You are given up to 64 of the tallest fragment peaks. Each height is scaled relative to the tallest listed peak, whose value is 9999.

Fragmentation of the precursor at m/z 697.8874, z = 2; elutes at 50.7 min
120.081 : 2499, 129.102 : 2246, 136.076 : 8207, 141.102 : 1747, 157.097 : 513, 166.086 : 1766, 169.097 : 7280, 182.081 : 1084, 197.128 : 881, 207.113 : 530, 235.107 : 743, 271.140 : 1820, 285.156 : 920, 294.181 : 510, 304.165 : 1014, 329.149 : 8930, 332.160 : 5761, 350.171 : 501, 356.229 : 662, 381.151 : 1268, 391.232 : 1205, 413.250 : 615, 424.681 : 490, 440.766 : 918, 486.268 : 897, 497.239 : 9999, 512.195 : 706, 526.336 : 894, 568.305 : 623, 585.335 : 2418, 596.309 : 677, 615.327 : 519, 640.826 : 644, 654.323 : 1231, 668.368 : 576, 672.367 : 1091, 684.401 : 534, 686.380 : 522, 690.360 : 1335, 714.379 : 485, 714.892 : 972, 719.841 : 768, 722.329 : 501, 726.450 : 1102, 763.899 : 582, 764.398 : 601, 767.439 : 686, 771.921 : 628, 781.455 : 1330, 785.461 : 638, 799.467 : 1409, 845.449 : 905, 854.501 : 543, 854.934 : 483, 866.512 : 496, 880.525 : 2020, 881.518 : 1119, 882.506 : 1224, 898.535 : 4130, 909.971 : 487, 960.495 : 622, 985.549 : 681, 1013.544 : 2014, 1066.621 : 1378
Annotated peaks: {"y1": 166.09, "y2": 329.15, "y4": 497.24, "y5": 596.31, "b5": 486.27, "b6": 585.34, "b8": 799.47, "b9": 898.54, "b11": 1066.62, "b6-NH3": 568.31, "b8-H2O": 781.46, "b8-H2O 2+": 391.23, "b9-H2O": 880.53, "b9-H2O 2+": 440.77, "PA-CO internal": 141.10, "PA internal": 169.10, "VP internal": 197.13, "AY-CO internal": 207.11, "AY internal": 235.11, "NAV internal": 285.16, "PAY internal": 332.16, "KNAV internal": 413.25, "F immonium": 120.08, "Y immonium": 136.08}
Best match: TAKNAVITVPAYF - 98%
PTMs: none
Monoisotopic mass: 1393.7606 Da
Cleavages seen: 6 of 12
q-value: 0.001
Source protein: Stress-70 protein, mitochondrial (HSPA9, P38646)
Observed mass: 1393.760 Da
Order not shown by the fragments: T1-A5, I7-T8, P10-A11

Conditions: organism=Homo sapiens. Experimental condition: strain: HEK 293T; extract: chymotrypsin digest. The digesting enzyme was chymotrypsin. Spectra from Q Exactive, fragmentation method HCD.